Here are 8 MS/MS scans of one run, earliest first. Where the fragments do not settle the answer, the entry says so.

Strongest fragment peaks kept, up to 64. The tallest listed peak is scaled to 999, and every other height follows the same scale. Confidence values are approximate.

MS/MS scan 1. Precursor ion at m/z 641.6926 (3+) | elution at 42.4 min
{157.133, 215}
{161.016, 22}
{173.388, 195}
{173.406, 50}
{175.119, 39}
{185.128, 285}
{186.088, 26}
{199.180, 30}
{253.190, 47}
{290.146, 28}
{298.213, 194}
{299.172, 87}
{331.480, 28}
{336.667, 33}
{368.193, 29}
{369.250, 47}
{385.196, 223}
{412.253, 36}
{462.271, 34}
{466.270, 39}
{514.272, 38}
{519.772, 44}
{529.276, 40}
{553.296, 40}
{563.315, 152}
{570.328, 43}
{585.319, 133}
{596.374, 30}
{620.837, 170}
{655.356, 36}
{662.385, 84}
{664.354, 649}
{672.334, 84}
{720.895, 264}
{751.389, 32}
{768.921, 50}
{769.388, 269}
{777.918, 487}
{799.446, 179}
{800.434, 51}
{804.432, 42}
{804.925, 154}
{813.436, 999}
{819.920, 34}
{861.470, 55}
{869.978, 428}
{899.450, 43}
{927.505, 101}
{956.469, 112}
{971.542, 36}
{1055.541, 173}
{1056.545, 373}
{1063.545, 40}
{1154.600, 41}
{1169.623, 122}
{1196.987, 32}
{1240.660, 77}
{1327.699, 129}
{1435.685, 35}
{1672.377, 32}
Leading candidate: ALIANLSAIQ(+0.98)QHVTTSVR
Estimated confidence: very strong
Monoisotopic mass: 1922.0585 Da; Protein match: Histidine--tRNA ligase (hisS, A0A0D8FTV4)
Marked peaks:
{157.133, 215} (a2)
{161.016, 22} (unassigned)
{173.388, 195} (unassigned)
{173.406, 50} (unassigned)
{175.119, 39} (y1)
{185.128, 285} (b2)
{186.088, 26} (int AN)
{199.180, 30} (unassigned)
{253.190, 47} (unassigned)
{290.146, 28} (unassigned)
{298.213, 194} (b3)
{299.172, 87} (int IAN)
{331.480, 28} (unassigned)
{336.667, 33} (unassigned)
{368.193, 29} (unassigned)
{369.250, 47} (b4)
{385.196, 223} (unassigned)
{412.253, 36} (int LIAN)
{462.271, 34} (y4)
{466.270, 39} (b5-NH3)
{514.272, 38} (unassigned)
{519.772, 44} (y9-H2O++)
{529.276, 40} (unassigned)
{553.296, 40} (unassigned)
{563.315, 152} (y5)
{570.328, 43} (unassigned)
{585.319, 133} (y10++)
{596.374, 30} (b6)
{620.837, 170} (y11++)
{655.356, 36} (unassigned)
{662.385, 84} (y6)
{664.354, 649} (y12++)
{672.334, 84} (unassigned)
{720.895, 264} (y13++)
{751.389, 32} (unassigned)
{768.921, 50} (unassigned)
{769.388, 269} (unassigned)
{777.918, 487} (y14++)
{799.446, 179} (y7)
{800.434, 51} (unassigned)
{804.432, 42} (y15-H2O++)
{804.925, 154} (y15-NH3++)
{813.436, 999} (y15++)
{819.920, 34} (unassigned)
{861.470, 55} (y16-NH3++)
{869.978, 428} (y16++)
{899.450, 43} (unassigned)
{927.505, 101} (y8)
{956.469, 112} (unassigned)
{971.542, 36} (unassigned)
{1055.541, 173} (unassigned)
{1056.545, 373} (y9)
{1063.545, 40} (unassigned)
{1154.600, 41} (unassigned)
{1169.623, 122} (y10)
{1196.987, 32} (unassigned)
{1240.660, 77} (y11)
{1327.699, 129} (y12)
{1435.685, 35} (unassigned)
{1672.377, 32} (unassigned)

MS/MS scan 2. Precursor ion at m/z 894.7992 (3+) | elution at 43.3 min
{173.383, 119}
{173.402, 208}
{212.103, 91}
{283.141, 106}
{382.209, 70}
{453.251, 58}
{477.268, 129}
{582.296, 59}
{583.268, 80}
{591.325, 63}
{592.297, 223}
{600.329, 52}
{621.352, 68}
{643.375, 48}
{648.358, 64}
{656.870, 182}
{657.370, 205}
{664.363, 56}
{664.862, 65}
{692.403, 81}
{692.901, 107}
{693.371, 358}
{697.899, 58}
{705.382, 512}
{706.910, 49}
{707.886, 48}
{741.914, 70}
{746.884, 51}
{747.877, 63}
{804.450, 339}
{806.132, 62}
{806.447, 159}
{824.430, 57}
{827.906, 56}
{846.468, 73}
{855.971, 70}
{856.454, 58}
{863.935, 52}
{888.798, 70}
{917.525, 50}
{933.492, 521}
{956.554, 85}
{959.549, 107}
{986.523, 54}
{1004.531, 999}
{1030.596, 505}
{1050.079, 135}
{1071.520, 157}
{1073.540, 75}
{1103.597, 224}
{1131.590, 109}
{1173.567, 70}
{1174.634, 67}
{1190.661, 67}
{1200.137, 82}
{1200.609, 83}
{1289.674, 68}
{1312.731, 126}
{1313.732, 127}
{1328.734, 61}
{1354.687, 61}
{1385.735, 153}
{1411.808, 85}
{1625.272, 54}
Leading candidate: NPAHYPLAVEYVHYAGEGVVAVVAR picked at isotope +1
Estimated confidence: moderate
Marked peaks:
{173.383, 119} (unassigned)
{173.402, 208} (unassigned)
{212.103, 91} (b2)
{283.141, 106} (b3)
{382.209, 70} (unassigned)
{453.251, 58} (unassigned)
{477.268, 129} (unassigned)
{582.296, 59} (unassigned)
{583.268, 80} (b5)
{591.325, 63} (unassigned)
{592.297, 223} (unassigned)
{600.329, 52} (unassigned)
{621.352, 68} (unassigned)
{643.375, 48} (unassigned)
{648.358, 64} (unassigned)
{656.870, 182} (unassigned)
{657.370, 205} (unassigned)
{664.363, 56} (y13++)
{664.862, 65} (y13++ 13C)
{692.403, 81} (unassigned)
{692.901, 107} (unassigned)
{693.371, 358} (unassigned)
{697.899, 58} (unassigned)
{705.382, 512} (y14-NH3++)
{706.910, 49} (unassigned)
{707.886, 48} (unassigned)
{741.914, 70} (unassigned)
{746.884, 51} (unassigned)
{747.877, 63} (unassigned)
{804.450, 339} (unassigned)
{806.132, 62} (unassigned)
{806.447, 159} (unassigned)
{824.430, 57} (unassigned)
{827.906, 56} (b14++)
{846.468, 73} (unassigned)
{855.971, 70} (unassigned)
{856.454, 58} (y24+++)
{863.935, 52} (unassigned)
{888.798, 70} (parent-NH3+++)
{917.525, 50} (unassigned)
{933.492, 521} (unassigned)
{956.554, 85} (y10)
{959.549, 107} (unassigned)
{986.523, 54} (unassigned)
{1004.531, 999} (unassigned)
{1030.596, 505} (unassigned)
{1050.079, 135} (y20++)
{1071.520, 157} (unassigned)
{1073.540, 75} (unassigned)
{1103.597, 224} (unassigned)
{1131.590, 109} (y21++)
{1173.567, 70} (unassigned)
{1174.634, 67} (unassigned)
{1190.661, 67} (y12)
{1200.137, 82} (y22++)
{1200.609, 83} (unassigned)
{1289.674, 68} (unassigned)
{1312.731, 126} (unassigned)
{1313.732, 127} (unassigned)
{1328.734, 61} (unassigned)
{1354.687, 61} (b12)
{1385.735, 153} (unassigned)
{1411.808, 85} (unassigned)
{1625.272, 54} (unassigned)

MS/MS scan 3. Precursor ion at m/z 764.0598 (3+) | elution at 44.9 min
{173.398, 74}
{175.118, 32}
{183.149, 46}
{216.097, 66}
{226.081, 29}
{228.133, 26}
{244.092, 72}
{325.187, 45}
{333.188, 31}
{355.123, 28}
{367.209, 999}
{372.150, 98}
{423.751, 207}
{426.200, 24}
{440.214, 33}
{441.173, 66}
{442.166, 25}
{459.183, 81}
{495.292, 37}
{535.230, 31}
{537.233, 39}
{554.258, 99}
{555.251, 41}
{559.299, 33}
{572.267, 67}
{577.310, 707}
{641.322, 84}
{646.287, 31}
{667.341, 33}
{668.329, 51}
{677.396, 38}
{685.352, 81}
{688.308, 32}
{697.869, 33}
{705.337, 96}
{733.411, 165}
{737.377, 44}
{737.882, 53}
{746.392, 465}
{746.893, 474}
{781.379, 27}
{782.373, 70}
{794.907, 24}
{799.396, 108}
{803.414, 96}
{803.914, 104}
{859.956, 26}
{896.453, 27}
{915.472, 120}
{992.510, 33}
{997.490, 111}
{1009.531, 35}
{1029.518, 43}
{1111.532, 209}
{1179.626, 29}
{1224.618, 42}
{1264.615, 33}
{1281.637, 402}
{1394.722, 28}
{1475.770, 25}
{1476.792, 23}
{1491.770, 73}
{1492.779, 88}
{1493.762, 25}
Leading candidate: NEQSLLNPIGINC(+47.98)IRPFGTR
Estimated confidence: strong
Monoisotopic mass: 2289.1536 Da; Protein match: Phage tail sheath protein (FEAC_28460, A0A0D8FR14)
Marked peaks:
{173.398, 74} (unassigned)
{175.118, 32} (y1)
{183.149, 46} (unassigned)
{216.097, 66} (a2)
{226.081, 29} (b2-H2O)
{228.133, 26} (int LN)
{244.092, 72} (b2)
{325.187, 45} (int LNP)
{333.188, 31} (y3)
{355.123, 28} (b3-NH3)
{367.209, 999} (y6++)
{372.150, 98} (b3)
{423.751, 207} (y7++)
{426.200, 24} (unassigned)
{440.214, 33} (unassigned)
{441.173, 66} (b4-H2O)
{442.166, 25} (unassigned)
{459.183, 81} (b4)
{495.292, 37} (int PIGIN)
{535.230, 31} (int NC(+47.98)IR)
{537.233, 39} (unassigned)
{554.258, 99} (b5-H2O)
{555.251, 41} (unassigned)
{559.299, 33} (y5-H2O)
{572.267, 67} (b5)
{577.310, 707} (y5)
{641.322, 84} (y11++)
{646.287, 31} (int PIGINC(+47.98))
{667.341, 33} (b6-H2O)
{668.329, 51} (b6-NH3)
{677.396, 38} (unassigned)
{685.352, 81} (b6)
{688.308, 32} (unassigned)
{697.869, 33} (y12++)
{705.337, 96} (unassigned)
{733.411, 165} (y6)
{737.377, 44} (unassigned)
{737.882, 53} (y13-NH3++)
{746.392, 465} (y13++)
{746.893, 474} (y13++ 13C)
{781.379, 27} (b7-H2O)
{782.373, 70} (b7-NH3)
{794.907, 24} (y14-NH3++)
{799.396, 108} (b7)
{803.414, 96} (y14++)
{803.914, 104} (y14++ 13C)
{859.956, 26} (y15++)
{896.453, 27} (b8)
{915.472, 120} (unassigned)
{992.510, 33} (b9-NH3)
{997.490, 111} (y8)
{1009.531, 35} (b9)
{1029.518, 43} (unassigned)
{1111.532, 209} (y9)
{1179.626, 29} (unassigned)
{1224.618, 42} (y10)
{1264.615, 33} (y11-NH3)
{1281.637, 402} (y11)
{1394.722, 28} (y12)
{1475.770, 25} (unassigned)
{1476.792, 23} (unassigned)
{1491.770, 73} (y13)
{1492.779, 88} (y13 13C)
{1493.762, 25} (unassigned)

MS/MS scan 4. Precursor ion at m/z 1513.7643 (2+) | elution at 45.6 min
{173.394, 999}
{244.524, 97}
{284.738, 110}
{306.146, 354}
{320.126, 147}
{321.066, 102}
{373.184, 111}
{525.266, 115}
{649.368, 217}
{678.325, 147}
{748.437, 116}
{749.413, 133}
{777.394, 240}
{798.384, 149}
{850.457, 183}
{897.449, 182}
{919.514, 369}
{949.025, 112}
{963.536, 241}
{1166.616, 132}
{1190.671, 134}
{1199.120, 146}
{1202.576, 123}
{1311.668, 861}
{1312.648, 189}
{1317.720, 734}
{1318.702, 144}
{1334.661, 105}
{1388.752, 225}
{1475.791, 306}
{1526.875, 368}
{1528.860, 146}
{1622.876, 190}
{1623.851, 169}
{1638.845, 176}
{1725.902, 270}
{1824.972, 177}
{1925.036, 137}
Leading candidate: AAYVPGAFPDNVVSYSAPNASTVVFQLNK
Estimated confidence: strong
Monoisotopic mass: 3025.5185 Da; Protein match: Periplasmic oligopeptide-binding protein (oppA, A0A0D8FXN5)
Marked peaks:
{173.394, 999} (unassigned)
{244.524, 97} (unassigned)
{284.738, 110} (unassigned)
{306.146, 354} (b3)
{320.126, 147} (unassigned)
{321.066, 102} (unassigned)
{373.184, 111} (unassigned)
{525.266, 115} (int PDNVV)
{649.368, 217} (y5)
{678.325, 147} (unassigned)
{748.437, 116} (y6)
{749.413, 133} (unassigned)
{777.394, 240} (b8)
{798.384, 149} (unassigned)
{850.457, 183} (unassigned)
{897.449, 182} (unassigned)
{919.514, 369} (unassigned)
{949.025, 112} (unassigned)
{963.536, 241} (unassigned)
{1166.616, 132} (unassigned)
{1190.671, 134} (unassigned)
{1199.120, 146} (y22++)
{1202.576, 123} (b12)
{1311.668, 861} (y25++)
{1312.648, 189} (unassigned)
{1317.720, 734} (y12)
{1318.702, 144} (unassigned)
{1334.661, 105} (unassigned)
{1388.752, 225} (y13)
{1475.791, 306} (y14)
{1526.875, 368} (unassigned)
{1528.860, 146} (unassigned)
{1622.876, 190} (unassigned)
{1623.851, 169} (unassigned)
{1638.845, 176} (y15)
{1725.902, 270} (y16)
{1824.972, 177} (y17)
{1925.036, 137} (unassigned)

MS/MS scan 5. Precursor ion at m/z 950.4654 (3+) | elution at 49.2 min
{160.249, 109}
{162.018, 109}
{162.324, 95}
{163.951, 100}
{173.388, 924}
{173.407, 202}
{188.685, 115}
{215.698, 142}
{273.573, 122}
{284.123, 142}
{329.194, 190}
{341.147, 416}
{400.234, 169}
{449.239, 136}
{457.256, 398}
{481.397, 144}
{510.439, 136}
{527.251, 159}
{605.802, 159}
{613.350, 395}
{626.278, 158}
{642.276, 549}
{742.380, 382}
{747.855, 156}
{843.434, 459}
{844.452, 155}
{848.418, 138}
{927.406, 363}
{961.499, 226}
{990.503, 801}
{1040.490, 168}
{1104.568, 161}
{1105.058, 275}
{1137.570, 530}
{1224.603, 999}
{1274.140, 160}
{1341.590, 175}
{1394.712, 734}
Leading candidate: ATEPGADPSTPLM(+15.99)GIGLSFFTEGVGAGPR picked at isotope +1
Estimated confidence: strong
Lower-ranked matches: ATEPGADPSTP(+15.99)LMGIGLSFFTEGVGAGPR picked at isotope +1 (very weak)
Monoisotopic mass: 2847.3749 Da; Protein match: Carbon monoxide dehydrogenase large chain (cutL2, A0A0D8FV27)
Marked peaks for the leading candidate:
{160.249, 109} (unassigned)
{162.018, 109} (unassigned)
{162.324, 95} (unassigned)
{163.951, 100} (unassigned)
{173.388, 924} (unassigned)
{173.407, 202} (unassigned)
{188.685, 115} (unassigned)
{215.698, 142} (unassigned)
{273.573, 122} (unassigned)
{284.123, 142} (b3-H2O)
{329.194, 190} (y3)
{341.147, 416} (int PGAD)
{400.234, 169} (y4)
{449.239, 136} (unassigned)
{457.256, 398} (y5)
{481.397, 144} (unassigned)
{510.439, 136} (unassigned)
{527.251, 159} (b6)
{605.802, 159} (unassigned)
{613.350, 395} (y7)
{626.278, 158} (unassigned)
{642.276, 549} (b7)
{742.380, 382} (y8)
{747.855, 156} (unassigned)
{843.434, 459} (y9)
{844.452, 155} (unassigned)
{848.418, 138} (unassigned)
{927.406, 363} (b10)
{961.499, 226} (y19++)
{990.503, 801} (y10)
{1040.490, 168} (unassigned)
{1104.568, 161} (unassigned)
{1105.058, 275} (unassigned)
{1137.570, 530} (y11)
{1224.603, 999} (y12)
{1274.140, 160} (y26++)
{1341.590, 175} (b14)
{1394.712, 734} (y14)

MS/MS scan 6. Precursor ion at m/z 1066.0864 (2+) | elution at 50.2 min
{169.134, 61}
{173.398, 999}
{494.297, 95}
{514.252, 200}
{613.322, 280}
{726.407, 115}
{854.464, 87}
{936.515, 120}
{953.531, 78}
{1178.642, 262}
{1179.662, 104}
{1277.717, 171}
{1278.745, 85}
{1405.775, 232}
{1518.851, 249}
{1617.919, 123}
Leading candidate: PVSTEVIQVLESNAGIIYAK
Estimated confidence: strong
Monoisotopic mass: 2130.1572 Da; Protein match: D-3-phosphoglycerate dehydrogenase (serA, A0A0D8FW32)
Marked peaks:
{169.134, 61} (a2)
{173.398, 999} (unassigned)
{494.297, 95} (y4)
{514.252, 200} (b5)
{613.322, 280} (b6)
{726.407, 115} (b7)
{854.464, 87} (b8)
{936.515, 120} (y9)
{953.531, 78} (b9)
{1178.642, 262} (y11)
{1179.662, 104} (unassigned)
{1277.717, 171} (y12)
{1278.745, 85} (unassigned)
{1405.775, 232} (y13)
{1518.851, 249} (y14)
{1617.919, 123} (y15)

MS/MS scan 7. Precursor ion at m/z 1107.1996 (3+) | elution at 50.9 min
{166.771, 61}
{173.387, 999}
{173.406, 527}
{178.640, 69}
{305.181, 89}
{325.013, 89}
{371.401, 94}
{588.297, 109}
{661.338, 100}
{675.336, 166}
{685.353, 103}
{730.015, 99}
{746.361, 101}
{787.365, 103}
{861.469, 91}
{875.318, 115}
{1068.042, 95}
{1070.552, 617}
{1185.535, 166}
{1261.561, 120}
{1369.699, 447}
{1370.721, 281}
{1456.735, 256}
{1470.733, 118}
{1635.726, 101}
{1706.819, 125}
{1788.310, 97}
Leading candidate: AMELDINPDWPIFASYSPTTPGGLASPAN(+0.98)GTK
Estimated confidence: strong
Monoisotopic mass: 3318.5755 Da; Protein match: Phosphodiester glycosidase domain-containing protein (FEAC_25210, A0A0D8FS32)
Marked peaks:
{166.771, 61} (unassigned)
{173.387, 999} (unassigned)
{173.406, 527} (unassigned)
{178.640, 69} (unassigned)
{305.181, 89} (y3)
{325.013, 89} (unassigned)
{371.401, 94} (unassigned)
{588.297, 109} (y6)
{661.338, 100} (unassigned)
{675.336, 166} (y7)
{685.353, 103} (y15++)
{730.015, 99} (unassigned)
{746.361, 101} (y8)
{787.365, 103} (b7)
{861.469, 91} (unassigned)
{875.318, 115} (unassigned)
{1068.042, 95} (y22++)
{1070.552, 617} (y12)
{1185.535, 166} (b10)
{1261.561, 120} (unassigned)
{1369.699, 447} (y15)
{1370.721, 281} (unassigned)
{1456.735, 256} (y16)
{1470.733, 118} (unassigned)
{1635.726, 101} (unassigned)
{1706.819, 125} (y18)
{1788.310, 97} (unassigned)

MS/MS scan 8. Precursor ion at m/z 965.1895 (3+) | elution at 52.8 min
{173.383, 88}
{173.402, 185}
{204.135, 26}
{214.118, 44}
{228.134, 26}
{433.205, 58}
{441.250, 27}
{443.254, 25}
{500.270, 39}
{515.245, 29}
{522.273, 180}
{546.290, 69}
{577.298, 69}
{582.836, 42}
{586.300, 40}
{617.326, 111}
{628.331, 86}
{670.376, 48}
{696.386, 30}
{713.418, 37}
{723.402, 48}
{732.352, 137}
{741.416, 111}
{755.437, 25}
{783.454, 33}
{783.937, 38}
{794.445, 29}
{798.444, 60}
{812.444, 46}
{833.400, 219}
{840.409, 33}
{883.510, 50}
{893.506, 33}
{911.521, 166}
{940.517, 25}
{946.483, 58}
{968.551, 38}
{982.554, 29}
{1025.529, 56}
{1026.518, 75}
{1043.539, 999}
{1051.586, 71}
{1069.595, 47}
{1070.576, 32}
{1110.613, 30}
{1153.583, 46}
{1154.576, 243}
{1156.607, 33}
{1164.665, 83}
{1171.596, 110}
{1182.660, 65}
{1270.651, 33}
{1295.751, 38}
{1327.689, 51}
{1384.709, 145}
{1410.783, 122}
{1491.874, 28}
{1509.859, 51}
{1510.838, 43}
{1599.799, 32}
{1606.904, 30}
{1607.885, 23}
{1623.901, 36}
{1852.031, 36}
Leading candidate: LGQSQ(+0.98)LLGLGTILDVGGVQPLTN(+0.98)ALNDGK
Estimated confidence: weak
Lower-ranked matches: LGQ(+0.98)SQLLGLGTILDVGGVQPLTN(+0.98)ALNDGK (weak)
Protein match: D-alanyl-D-alanine carboxypeptidase (FEAC_08450, A0A0D8FWD0)
Marked peaks for the leading candidate:
{173.383, 88} (unassigned)
{173.402, 185} (unassigned)
{204.135, 26} (y2)
{214.118, 44} (int VGG)
{228.134, 26} (int VQ)
{433.205, 58} (y4)
{441.250, 27} (unassigned)
{443.254, 25} (int SQ(+0.98)LL)
{500.270, 39} (unassigned)
{515.245, 29} (b5)
{522.273, 180} (y10++)
{546.290, 69} (y5)
{577.298, 69} (y11-H2O++)
{582.836, 42} (unassigned)
{586.300, 40} (y11++)
{617.326, 111} (y6)
{628.331, 86} (b6)
{670.376, 48} (unassigned)
{696.386, 30} (unassigned)
{713.418, 37} (a7)
{723.402, 48} (b7-H2O)
{732.352, 137} (y7)
{741.416, 111} (b7)
{755.437, 25} (unassigned)
{783.454, 33} (unassigned)
{783.937, 38} (unassigned)
{794.445, 29} (unassigned)
{798.444, 60} (b8)
{812.444, 46} (unassigned)
{833.400, 219} (y8)
{840.409, 33} (unassigned)
{883.510, 50} (unassigned)
{893.506, 33} (b9-H2O)
{911.521, 166} (b9)
{940.517, 25} (unassigned)
{946.483, 58} (y9)
{968.551, 38} (b10)
{982.554, 29} (unassigned)
{1025.529, 56} (y10-H2O)
{1026.518, 75} (y10-NH3)
{1043.539, 999} (y10)
{1051.586, 71} (b11-H2O)
{1069.595, 47} (b11)
{1070.576, 32} (unassigned)
{1110.613, 30} (unassigned)
{1153.583, 46} (y11-H2O)
{1154.576, 243} (y11-NH3)
{1156.607, 33} (unassigned)
{1164.665, 83} (b12-H2O)
{1171.596, 110} (y11)
{1182.660, 65} (unassigned)
{1270.651, 33} (unassigned)
{1295.751, 38} (b13)
{1327.689, 51} (y13)
{1384.709, 145} (y14)
{1410.783, 122} (b14)
{1491.874, 28} (unassigned)
{1509.859, 51} (b15)
{1510.838, 43} (unassigned)
{1599.799, 32} (unassigned)
{1606.904, 30} (unassigned)
{1607.885, 23} (unassigned)
{1623.901, 36} (b17)
{1852.031, 36} (unassigned)

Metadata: Biological source: Ferrimicrobium acidiphilum DSM 19497. Conditions of this sample: run type: fraction series; strain: DSM 19497; material: cells; fraction: basic reverse phase fraction 02. enzyme=trypsin. Recorded with HCD fragmentation (instrument: Orbitrap Fusion).